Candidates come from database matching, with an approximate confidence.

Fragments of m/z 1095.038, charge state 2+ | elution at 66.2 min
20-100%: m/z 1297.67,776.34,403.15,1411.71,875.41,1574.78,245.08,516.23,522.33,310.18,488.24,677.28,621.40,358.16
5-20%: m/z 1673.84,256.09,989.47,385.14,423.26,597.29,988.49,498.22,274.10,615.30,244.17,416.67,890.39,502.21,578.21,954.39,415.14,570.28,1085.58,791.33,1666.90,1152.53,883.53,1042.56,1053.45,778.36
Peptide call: GTDEIVYNPDSDYVVVIYK
ID confidence: secure
Mods: none
Molecular formula: C100H149N21O34
Calculated mass: 2188.0576 Da
Neutral mass: 2188.061 Da
Residues the ladder does not order: G1-D3, P9-D10, S11-D12, Y13-V14, Y18-K19
Labelled peaks:
- 245.08: internal DE
- 256.09: b3-H2O
- 274.10: b3
- 310.18: y2
- 358.16: internal DEI
- 385.14: b4-H2O
- 403.15: b4
- 415.14: internal PDSD
- 423.26: y3
- 488.24: a5
- 498.22: b5-H2O
- 516.23: b5
- 522.33: y4
- 578.21: internal PDSDY
- 597.29: b6-H2O
- 615.30: b6
- 621.40: y5
- 677.28: internal PDSDYV
- 778.36: b7
- 883.53: y7
- 1085.58: y9
- 1297.67: y11
- 1411.71: y12
- 1574.78: y13
- 1673.84: y14

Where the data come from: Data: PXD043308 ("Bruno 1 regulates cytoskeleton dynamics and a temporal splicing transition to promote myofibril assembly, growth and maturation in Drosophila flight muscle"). Material from Drosophila melanogaster was analysed. Experimental condition: material: flight muscle. Protein digestion was performed with trypsin. These are HCD spectra acquired on Q Exactive HF.